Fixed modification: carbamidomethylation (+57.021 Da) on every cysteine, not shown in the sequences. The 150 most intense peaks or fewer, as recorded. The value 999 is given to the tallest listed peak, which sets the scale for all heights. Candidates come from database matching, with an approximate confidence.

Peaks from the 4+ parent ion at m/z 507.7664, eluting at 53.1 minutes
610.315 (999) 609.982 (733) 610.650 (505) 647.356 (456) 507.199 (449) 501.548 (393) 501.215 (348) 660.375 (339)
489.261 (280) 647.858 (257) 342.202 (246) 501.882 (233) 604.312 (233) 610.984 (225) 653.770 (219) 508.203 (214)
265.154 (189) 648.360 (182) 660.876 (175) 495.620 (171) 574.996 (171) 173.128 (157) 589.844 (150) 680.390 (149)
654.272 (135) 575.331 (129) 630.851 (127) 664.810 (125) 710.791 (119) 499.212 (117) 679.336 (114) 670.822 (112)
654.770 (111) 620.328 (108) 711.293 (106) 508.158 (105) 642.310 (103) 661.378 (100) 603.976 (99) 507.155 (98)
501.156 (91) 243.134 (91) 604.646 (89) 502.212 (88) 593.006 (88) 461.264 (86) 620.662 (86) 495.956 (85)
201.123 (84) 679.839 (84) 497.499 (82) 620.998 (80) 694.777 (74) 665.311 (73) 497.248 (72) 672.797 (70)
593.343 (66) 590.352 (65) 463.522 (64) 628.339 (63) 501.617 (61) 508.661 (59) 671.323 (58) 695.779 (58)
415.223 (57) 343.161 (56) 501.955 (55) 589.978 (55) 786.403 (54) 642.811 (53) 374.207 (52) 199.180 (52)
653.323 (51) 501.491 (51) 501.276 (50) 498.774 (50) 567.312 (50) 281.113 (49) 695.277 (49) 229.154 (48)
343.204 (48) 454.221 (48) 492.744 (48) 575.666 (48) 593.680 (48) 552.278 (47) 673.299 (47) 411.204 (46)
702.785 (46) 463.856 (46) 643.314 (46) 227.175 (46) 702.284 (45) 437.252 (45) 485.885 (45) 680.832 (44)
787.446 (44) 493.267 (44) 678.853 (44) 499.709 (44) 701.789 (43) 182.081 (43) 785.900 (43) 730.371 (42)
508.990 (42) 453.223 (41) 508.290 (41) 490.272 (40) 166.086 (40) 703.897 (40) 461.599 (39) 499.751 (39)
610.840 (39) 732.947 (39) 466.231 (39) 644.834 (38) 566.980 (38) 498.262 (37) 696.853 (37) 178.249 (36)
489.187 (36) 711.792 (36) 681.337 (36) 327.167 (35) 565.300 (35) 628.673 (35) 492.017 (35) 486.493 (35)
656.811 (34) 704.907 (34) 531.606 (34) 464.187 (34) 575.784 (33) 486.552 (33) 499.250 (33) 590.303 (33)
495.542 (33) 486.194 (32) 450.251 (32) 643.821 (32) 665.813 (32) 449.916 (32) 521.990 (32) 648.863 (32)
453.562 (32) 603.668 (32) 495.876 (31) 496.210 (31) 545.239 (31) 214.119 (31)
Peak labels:
610.315  y15^3 13C
609.982  y15^3
610.650  y15^3 13C2
610.984  y15^3 13C3
173.128  a2
201.123  b2
786.403  y13^2 13C
653.323  y5
454.221  y11^3
552.278  y4
437.252  y3
680.832  y11^2
182.081  y1
785.900  y13^2
681.337  y11^2 13C
327.167  y5^2
Candidate: SLEKPIGDM[+15.9949]KFITDVRY
Posterior probability: 0.90
Chemical formula: C91H146N22O28S
Monoisotopic mass: 2027.0398 Da
Explained intensity: 22%
Cleavages seen: 7 of 16
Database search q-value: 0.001
Residues the ladder does not order: S1-L2, E3-K4, P5-I6, G7-I12, V15-R16

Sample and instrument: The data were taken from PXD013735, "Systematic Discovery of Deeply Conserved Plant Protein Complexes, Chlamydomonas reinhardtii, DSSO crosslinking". The sample comes from Chlamydomonas reinhardtii. Conditions of this sample: run type: fraction series; strain: UTEX 90; material: whole-cell native extract; treatment: DSSO crosslinking (0.5 mM, 1 hour); extract: size exclusion chromatography fraction of native extract; fraction: SEC fraction 6. Enzyme: chymotrypsin. Instrument used: Orbitrap Fusion Lumos. Fragmentation used: CID.